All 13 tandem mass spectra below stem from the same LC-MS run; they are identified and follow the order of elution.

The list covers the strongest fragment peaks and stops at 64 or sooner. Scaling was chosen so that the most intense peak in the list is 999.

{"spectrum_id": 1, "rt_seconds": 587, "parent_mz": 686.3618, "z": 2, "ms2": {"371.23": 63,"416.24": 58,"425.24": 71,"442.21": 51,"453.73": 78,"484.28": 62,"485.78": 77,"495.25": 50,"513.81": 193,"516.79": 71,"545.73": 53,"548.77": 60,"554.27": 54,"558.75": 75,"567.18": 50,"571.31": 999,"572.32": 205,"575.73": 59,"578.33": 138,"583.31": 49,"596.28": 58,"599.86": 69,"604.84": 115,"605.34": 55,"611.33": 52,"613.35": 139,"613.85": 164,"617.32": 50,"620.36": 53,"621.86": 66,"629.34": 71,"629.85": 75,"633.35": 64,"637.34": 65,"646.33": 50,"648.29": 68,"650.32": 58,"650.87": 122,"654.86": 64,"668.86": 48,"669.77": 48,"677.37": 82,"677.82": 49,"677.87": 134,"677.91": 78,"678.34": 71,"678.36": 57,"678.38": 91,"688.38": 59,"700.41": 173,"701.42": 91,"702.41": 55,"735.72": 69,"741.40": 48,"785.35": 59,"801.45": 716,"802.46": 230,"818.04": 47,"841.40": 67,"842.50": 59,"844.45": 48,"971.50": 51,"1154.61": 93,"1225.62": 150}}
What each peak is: 571.31 -> y5, 844.45 -> y8, 650.87 -> y13++, 629.34 -> b7, 700.41 -> b8, 801.45 -> b9, 513.81 -> b11++, 1154.61 -> b12, 1225.62 -> b13, 613.35 -> b13++, 554.27 -> y5-NH3, 611.33 -> b7-H2O, 677.37 -> prec-H2O++, 572.32 -> y5 isotope, 701.42 -> b8 isotope, 802.46 -> b9 isotope
Sequence: AIGTGKTATPQQAQ
Match probability: 0.99
Modified residues: none | Elemental formula: C57H98N18O21 | Protein's organism: Homo sapiens | Cleavage: one end was not made by the enzyme

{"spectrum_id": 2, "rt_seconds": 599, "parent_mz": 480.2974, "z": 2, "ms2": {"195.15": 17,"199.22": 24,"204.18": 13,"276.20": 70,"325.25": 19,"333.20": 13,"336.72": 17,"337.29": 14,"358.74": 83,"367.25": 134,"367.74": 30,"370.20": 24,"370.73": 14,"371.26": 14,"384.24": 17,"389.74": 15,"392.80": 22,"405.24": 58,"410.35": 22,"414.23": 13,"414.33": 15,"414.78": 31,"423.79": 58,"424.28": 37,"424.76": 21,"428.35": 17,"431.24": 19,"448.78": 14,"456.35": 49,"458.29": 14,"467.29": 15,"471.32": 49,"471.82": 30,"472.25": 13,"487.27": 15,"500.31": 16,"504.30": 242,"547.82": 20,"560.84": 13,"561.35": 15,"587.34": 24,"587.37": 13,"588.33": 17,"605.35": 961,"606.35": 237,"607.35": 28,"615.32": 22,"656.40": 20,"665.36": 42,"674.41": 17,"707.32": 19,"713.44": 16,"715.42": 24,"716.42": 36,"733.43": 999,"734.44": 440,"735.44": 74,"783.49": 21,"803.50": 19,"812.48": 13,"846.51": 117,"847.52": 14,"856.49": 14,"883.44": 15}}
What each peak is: 276.20 -> y2, 405.24 -> y3, 504.30 -> y4, 605.35 -> y5, 733.43 -> y6, 367.25 -> y6++, 846.51 -> y7, 423.79 -> y7++, 456.35 -> b4, 587.34 -> y5-H2O, 715.42 -> y6-H2O, 716.42 -> y6-NH3, 199.22 -> a2, 471.32 -> prec-H2O++, 606.35 -> y5 isotope, 734.44 -> y6 isotope, 847.52 -> y7 isotope
Sequence: LIKTVETR
Match probability: 0.99
Modified residues: none | Elemental formula: C42H78N12O13 | Protein's organism: Homo sapiens | Cleavage: one end was not made by the enzyme

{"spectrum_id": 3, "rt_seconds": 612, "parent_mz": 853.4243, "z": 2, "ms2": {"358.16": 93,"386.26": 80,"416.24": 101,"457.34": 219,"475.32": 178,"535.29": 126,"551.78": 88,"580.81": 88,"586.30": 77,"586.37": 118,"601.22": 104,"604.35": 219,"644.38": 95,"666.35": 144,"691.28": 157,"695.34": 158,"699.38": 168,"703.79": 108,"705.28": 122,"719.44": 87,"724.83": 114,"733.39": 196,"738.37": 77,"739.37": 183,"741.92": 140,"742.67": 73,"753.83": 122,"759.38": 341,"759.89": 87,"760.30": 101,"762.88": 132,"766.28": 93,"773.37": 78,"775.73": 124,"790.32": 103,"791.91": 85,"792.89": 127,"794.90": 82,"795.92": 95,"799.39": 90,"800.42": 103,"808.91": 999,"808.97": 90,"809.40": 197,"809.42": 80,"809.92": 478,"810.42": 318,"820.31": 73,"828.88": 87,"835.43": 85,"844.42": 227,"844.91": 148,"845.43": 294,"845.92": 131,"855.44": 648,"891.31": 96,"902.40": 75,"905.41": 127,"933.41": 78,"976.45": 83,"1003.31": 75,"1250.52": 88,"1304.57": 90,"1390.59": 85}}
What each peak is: 475.32 -> y5, 604.35 -> y6, 733.39 -> y7, 457.34 -> b4, 586.37 -> b5, 759.38 -> b13++, 808.91 -> b14++, 386.26 -> y4-H2O, 551.78 -> b9++ or y10-H2O++
Sequence: SLKKEEEEEEASKVA
Match probability: 0.99
Modified residues: none | Elemental formula: C71H120N18O30 | Protein's organism: Homo sapiens | Cleavage: one end was not made by the enzyme

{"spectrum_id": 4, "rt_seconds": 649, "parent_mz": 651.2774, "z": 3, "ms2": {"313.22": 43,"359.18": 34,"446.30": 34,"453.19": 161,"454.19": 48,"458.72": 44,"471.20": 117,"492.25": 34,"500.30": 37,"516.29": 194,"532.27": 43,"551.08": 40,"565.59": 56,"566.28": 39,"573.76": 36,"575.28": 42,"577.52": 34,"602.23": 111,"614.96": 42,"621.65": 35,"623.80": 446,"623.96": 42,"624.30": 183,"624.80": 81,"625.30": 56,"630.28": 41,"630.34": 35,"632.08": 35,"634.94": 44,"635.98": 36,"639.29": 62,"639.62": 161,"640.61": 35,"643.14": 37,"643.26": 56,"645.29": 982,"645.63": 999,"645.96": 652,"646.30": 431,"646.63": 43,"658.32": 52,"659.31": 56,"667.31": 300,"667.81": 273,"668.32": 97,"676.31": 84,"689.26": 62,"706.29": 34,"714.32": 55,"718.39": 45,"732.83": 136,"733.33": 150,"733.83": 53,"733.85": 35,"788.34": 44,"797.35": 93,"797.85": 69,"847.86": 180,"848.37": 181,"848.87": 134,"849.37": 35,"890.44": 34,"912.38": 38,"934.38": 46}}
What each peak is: 516.29 -> y4, 676.31 -> y5, 934.38 -> y7, 575.28 -> y9++, 623.80 -> y10++, 667.31 -> y11++, 732.83 -> y12++, 797.35 -> y13++, 847.86 -> y14++, 912.38 -> y15++, 359.18 -> b3, 706.29 -> b6, 890.44 -> b8, 471.20 -> b4-NH3, 602.23 -> b5-NH3, 645.63 -> prec-H2O+++
Sequence: QETEMSPSKEEC(cam)PRPM(ox)
Match probability: 0.99
Modified residues: carbamidomethylation on C12 and oxidation on M16 | Elemental formula: C77H126N22O31S3 | Protein's organism: Homo sapiens | Cleavage: one end was not made by the enzyme

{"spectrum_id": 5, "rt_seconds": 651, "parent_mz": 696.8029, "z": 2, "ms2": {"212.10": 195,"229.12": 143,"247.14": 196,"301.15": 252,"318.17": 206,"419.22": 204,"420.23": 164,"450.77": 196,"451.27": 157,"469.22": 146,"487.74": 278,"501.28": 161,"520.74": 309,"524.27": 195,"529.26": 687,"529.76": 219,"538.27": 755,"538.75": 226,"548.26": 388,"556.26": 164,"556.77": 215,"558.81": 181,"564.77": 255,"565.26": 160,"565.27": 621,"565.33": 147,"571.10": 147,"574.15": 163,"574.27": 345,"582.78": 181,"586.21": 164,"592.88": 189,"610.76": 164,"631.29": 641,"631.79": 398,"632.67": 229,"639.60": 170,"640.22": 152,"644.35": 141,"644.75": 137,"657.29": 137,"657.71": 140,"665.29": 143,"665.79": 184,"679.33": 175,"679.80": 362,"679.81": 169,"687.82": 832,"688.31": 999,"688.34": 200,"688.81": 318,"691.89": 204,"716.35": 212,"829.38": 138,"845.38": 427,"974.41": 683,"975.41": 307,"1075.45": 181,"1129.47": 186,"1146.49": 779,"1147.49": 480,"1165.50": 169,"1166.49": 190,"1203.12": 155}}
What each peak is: 247.14 -> y2, 318.17 -> y3, 419.22 -> y4, 548.26 -> y5, 582.78 -> y10++, 229.12 -> b2, 716.35 -> b6, 845.38 -> b7, 974.41 -> b8, 487.74 -> b8++, 1075.45 -> b9, 538.27 -> b9++, 1146.49 -> b10, 301.15 -> y3-NH3, 212.10 -> b2-NH3, 1129.47 -> b10-NH3, 687.82 -> prec-H2O++, 975.41 -> b8 isotope, 1147.49 -> b10 isotope
Sequence: NNPKFDEETANN
Match probability: 0.99
Modified residues: none | Elemental formula: C57H85N17O24 | Protein's organism: Homo sapiens | Cleavage: one end was not made by the enzyme

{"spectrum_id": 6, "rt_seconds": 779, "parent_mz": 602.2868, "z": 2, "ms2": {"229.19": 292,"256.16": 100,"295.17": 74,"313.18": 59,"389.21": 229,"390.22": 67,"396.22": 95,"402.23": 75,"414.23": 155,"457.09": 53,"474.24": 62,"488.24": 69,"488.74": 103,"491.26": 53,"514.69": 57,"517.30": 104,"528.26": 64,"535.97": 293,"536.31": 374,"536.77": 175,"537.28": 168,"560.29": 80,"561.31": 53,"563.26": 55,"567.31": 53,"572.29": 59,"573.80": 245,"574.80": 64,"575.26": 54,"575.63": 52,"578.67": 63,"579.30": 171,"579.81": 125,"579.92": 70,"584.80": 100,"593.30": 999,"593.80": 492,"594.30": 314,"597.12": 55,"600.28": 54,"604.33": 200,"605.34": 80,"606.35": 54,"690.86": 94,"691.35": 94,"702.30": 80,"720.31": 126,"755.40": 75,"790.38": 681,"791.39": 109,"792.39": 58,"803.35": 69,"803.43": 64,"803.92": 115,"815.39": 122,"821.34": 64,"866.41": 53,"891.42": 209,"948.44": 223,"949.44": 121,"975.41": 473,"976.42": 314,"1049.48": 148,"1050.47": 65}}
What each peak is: 229.19 -> y2, 389.21 -> y3, 517.30 -> y4, 604.33 -> y5, 790.38 -> y7, 891.42 -> y8, 948.44 -> y9, 1049.48 -> y10, 573.80 -> y11++, 256.16 -> b3, 313.18 -> b4, 414.23 -> b5, 600.28 -> b7, 815.39 -> b9, 975.41 -> b10, 295.17 -> b4-H2O, 396.22 -> b5-H2O, 572.29 -> a7, 593.30 -> prec-H2O++, 390.22 -> y3 isotope, 605.34 -> y5 isotope, 791.39 -> y7 isotope, 949.44 -> y9 isotope, 976.42 -> b10 isotope, 1050.47 -> y10 isotope
Sequence: GPTGTGESKC(cam)PL
Match probability: 0.99
Modified residues: carbamidomethylation on C10 | Elemental formula: C49H82N14O19S | Protein's organism: Homo sapiens | Cleavage: one end was not made by the enzyme

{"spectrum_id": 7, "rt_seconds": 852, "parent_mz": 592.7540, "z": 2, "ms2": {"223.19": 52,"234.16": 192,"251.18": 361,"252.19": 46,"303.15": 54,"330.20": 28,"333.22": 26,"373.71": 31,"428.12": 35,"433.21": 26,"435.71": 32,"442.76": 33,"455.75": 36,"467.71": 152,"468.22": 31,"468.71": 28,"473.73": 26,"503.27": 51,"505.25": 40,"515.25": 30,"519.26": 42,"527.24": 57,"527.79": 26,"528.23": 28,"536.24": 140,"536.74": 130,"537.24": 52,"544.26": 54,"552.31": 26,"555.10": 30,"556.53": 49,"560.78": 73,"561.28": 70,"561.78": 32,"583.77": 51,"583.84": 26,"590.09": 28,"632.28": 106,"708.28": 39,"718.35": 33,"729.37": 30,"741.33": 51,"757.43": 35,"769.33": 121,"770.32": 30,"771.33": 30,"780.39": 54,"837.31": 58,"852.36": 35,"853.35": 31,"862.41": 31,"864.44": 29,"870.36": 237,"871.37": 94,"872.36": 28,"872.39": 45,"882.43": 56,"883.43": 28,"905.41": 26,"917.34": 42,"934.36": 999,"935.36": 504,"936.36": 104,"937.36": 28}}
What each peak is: 303.15 -> y2, 708.28 -> y5, 837.31 -> y6, 934.36 -> y7, 467.71 -> y7++, 536.24 -> y8++, 251.18 -> b2, 882.43 -> b7, 561.28 -> y4-H2O, 234.16 -> b2-NH3, 330.20 -> b3-H2O, 864.44 -> b7-H2O, 223.19 -> a2, 883.43 -> b7 isotope, 935.36 -> y7 isotope
Sequence: LHPEEFEHM(ox)
Match probability: 0.98
Modified residues: oxidation on M9 | Elemental formula: C52H73N13O17S | Protein's organism: Homo sapiens | Cleavage: one end was not made by the enzyme

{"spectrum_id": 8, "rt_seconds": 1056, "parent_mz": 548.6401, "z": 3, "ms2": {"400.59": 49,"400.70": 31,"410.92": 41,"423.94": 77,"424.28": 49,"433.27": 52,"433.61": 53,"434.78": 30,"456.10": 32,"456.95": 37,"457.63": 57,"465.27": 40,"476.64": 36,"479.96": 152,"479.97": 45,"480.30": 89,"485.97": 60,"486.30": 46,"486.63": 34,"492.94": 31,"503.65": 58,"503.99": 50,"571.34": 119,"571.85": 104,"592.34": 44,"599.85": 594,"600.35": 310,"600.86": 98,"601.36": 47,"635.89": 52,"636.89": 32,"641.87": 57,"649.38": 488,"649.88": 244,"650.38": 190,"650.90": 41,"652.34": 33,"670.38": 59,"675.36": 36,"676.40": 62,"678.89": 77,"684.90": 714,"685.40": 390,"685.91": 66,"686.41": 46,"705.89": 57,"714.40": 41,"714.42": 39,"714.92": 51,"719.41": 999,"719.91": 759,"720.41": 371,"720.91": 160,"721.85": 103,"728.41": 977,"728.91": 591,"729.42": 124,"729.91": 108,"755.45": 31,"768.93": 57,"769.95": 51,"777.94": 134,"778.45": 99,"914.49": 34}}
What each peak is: 914.49 -> b9, 571.34 -> b11++, 599.85 -> b12++, 649.38 -> b13++, 684.90 -> b14++, 728.41 -> b15++, 777.94 -> b16++, 719.41 -> b15-H2O++
Sequence: VGSKTREGVVQGVASVA
Match probability: 0.99
Modified residues: none | Elemental formula: C69H122N22O24 | Protein's organism: Homo sapiens | Cleavage: one end was not made by the enzyme

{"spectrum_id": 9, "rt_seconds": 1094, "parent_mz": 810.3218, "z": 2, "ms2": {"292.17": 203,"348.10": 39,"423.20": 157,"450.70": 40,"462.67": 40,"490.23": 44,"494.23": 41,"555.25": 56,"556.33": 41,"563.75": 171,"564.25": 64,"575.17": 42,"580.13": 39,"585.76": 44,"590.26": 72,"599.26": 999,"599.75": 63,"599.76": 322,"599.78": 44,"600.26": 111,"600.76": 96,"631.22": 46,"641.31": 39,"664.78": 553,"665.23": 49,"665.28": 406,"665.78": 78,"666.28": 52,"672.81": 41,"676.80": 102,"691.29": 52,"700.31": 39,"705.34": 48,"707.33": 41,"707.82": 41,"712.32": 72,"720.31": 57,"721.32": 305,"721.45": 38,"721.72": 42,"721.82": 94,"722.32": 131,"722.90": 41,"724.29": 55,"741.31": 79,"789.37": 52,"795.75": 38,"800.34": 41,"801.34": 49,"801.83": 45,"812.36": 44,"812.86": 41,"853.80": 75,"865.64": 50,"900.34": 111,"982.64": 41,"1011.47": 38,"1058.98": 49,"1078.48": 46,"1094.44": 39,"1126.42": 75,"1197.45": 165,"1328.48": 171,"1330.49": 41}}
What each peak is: 292.17 -> y2, 423.20 -> y3, 494.23 -> y4, 720.31 -> y6, 724.29 -> y12++, 900.34 -> b8, 1126.42 -> b10, 563.75 -> b10++, 1197.45 -> b11, 599.26 -> b11++, 1328.48 -> b12, 664.78 -> b12++, 721.32 -> b13++, 575.17 -> a6, 801.34 -> prec-H2O++
Sequence: TAAC(cam)AQHC(cam)PEAMIC(cam)
Match probability: 0.90
Modified residues: carbamidomethylation on C4, carbamidomethylation on C8 and carbamidomethylation on C14 | Elemental formula: C63H102N20O22S4 | Protein's organism: Homo sapiens | Cleavage: one end was not made by the enzyme

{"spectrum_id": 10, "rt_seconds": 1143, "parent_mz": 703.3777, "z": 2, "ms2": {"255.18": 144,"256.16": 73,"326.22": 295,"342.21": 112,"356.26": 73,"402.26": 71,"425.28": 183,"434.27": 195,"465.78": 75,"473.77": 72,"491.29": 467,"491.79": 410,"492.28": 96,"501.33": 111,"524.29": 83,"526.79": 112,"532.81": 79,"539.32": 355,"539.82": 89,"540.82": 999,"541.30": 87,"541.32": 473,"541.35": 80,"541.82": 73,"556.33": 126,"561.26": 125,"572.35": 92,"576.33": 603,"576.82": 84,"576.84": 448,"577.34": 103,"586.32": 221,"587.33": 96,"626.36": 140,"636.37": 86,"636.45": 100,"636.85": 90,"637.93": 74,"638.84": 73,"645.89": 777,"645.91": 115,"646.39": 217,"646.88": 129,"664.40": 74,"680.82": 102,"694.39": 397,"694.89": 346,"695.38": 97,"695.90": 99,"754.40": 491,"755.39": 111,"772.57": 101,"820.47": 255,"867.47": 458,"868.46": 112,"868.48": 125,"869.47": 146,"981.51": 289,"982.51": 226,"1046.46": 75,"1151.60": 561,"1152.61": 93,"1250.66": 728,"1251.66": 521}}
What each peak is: 255.18 -> y2, 326.22 -> y3, 425.28 -> y4, 539.32 -> y5, 820.47 -> y8, 645.89 -> y13++, 586.32 -> b6, 342.21 -> b7++, 754.40 -> b8, 867.47 -> b9, 434.27 -> b9++, 981.51 -> b10, 491.29 -> b10++, 540.82 -> b11++, 1151.60 -> b12, 576.33 -> b12++, 1250.66 -> b13, 473.77 -> y10-H2O++, 694.39 -> prec-H2O++, 587.33 -> b6 isotope, 755.39 -> b8 isotope, 868.46 -> b9 isotope, 982.51 -> b10 isotope, 1152.61 -> b12 isotope, 1251.66 -> b13 isotope
Sequence: DAVRGSPAINVAVH
Match probability: 0.99
Modified residues: none | Elemental formula: C60H100N20O19 | Protein's organism: Homo sapiens | Cleavage: one end was not made by the enzyme

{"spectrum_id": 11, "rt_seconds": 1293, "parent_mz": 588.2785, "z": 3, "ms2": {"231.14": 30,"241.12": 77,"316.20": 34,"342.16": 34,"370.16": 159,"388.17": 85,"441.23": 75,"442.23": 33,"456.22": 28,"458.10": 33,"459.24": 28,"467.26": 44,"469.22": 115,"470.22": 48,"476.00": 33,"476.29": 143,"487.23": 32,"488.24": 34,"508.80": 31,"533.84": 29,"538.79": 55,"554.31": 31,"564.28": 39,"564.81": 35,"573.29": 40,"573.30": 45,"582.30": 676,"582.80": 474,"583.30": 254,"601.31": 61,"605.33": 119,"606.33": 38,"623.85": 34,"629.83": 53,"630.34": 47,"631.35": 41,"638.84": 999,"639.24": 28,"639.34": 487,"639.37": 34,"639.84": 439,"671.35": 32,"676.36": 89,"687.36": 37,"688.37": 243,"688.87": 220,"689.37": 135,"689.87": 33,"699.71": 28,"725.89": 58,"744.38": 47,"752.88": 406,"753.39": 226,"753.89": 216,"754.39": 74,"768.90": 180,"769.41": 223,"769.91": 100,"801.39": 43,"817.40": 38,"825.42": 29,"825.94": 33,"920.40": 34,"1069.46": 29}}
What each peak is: 476.29 -> y4, 605.33 -> y5, 676.36 -> y6, 920.40 -> y8, 638.84 -> y11++, 688.37 -> y12++, 752.88 -> y13++, 817.40 -> y14++, 388.17 -> b3, 487.23 -> b4, 687.36 -> b6, 241.12 -> b2-H2O, 370.16 -> b3-H2O, 469.22 -> b4-H2O, 231.14 -> a2, 470.22 -> b4-H2O isotope, 606.33 -> y5 isotope
Sequence: EEEVLSREDAEGRLM
Match probability: 0.99
Modified residues: none | Elemental formula: C71H119N21O29S | Protein's organism: Homo sapiens | Cleavage: one end was not made by the enzyme

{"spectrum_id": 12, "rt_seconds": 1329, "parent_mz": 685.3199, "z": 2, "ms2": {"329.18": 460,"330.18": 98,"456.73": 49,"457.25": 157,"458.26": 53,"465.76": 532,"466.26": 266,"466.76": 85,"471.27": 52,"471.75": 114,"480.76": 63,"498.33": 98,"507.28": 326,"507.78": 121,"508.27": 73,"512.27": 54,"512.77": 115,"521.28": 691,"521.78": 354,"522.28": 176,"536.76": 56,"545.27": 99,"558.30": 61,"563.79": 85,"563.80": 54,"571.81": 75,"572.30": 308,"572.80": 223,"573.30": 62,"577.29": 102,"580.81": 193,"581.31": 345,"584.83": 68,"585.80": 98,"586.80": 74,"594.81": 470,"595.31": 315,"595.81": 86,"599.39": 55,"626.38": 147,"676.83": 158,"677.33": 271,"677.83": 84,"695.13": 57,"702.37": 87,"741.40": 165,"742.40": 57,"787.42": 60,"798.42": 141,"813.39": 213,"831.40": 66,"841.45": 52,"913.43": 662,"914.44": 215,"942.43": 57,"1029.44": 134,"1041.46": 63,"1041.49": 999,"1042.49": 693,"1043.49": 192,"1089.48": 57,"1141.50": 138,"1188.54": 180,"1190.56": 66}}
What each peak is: 329.18 -> y2, 457.25 -> y3, 572.30 -> y4, 1141.50 -> y9, 498.33 -> b4, 626.38 -> b5, 741.40 -> b6, 798.42 -> b7, 913.43 -> b8, 1041.49 -> b9, 521.28 -> b9++, 1188.54 -> b10, 594.81 -> b10++, 458.26 -> y3 isotope, 742.40 -> b6 isotope, 914.44 -> b8 isotope, 1042.49 -> b9 isotope
Sequence: VEIRQDGDQFY
Match probability: 0.99
Modified residues: none | Elemental formula: C60H88N16O21 | Protein's organism: Homo sapiens | Cleavage: one end was not made by the enzyme

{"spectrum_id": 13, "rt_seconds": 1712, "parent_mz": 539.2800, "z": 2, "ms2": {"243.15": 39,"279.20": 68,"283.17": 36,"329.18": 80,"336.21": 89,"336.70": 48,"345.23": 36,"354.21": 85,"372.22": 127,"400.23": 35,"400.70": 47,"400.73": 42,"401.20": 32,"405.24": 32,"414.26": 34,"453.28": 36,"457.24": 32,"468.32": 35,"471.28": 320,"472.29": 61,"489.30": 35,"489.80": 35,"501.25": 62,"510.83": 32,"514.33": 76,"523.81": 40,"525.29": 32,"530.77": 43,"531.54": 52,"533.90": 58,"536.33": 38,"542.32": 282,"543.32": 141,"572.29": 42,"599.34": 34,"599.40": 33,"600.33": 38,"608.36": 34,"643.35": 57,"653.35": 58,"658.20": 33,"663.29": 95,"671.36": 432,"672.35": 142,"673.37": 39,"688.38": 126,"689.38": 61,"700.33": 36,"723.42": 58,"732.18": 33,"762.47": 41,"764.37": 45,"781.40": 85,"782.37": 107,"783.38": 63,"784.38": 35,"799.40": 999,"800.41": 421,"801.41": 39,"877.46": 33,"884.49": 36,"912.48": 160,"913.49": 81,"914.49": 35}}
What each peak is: 279.20 -> y2, 536.33 -> y4, 372.22 -> b4, 471.28 -> b5, 542.32 -> b6, 671.36 -> b7, 336.21 -> b7++, 799.40 -> b8, 912.48 -> b9, 688.38 -> y6-H2O, 283.17 -> b3-H2O, 354.21 -> b4-H2O, 525.29 -> b6-NH3, 653.35 -> b7-H2O, 781.40 -> b8-H2O, 782.37 -> b8-NH3, 514.33 -> a6, 643.35 -> a7, 884.49 -> a9, 472.29 -> b5 isotope, 672.35 -> b7 isotope, 783.38 -> b8-NH3 isotope, 800.41 -> b8 isotope, 913.49 -> b9 isotope
Sequence: DGKAVAEQLF
Match probability: 0.99
Modified residues: none | Elemental formula: C48H76N12O16 | Protein's organism: Homo sapiens

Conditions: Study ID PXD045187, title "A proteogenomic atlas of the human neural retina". Sample organism: Homo sapiens. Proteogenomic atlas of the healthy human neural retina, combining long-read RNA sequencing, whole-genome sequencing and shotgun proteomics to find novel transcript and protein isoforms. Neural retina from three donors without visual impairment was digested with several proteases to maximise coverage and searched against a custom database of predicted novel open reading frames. Sample details: material: neural retina; clinical group: healthy (no visual impairment). Protease: chymotrypsin. MS instrument: timsTOF Pro 2. MS2 resolution: low (0.5 m/z tolerance).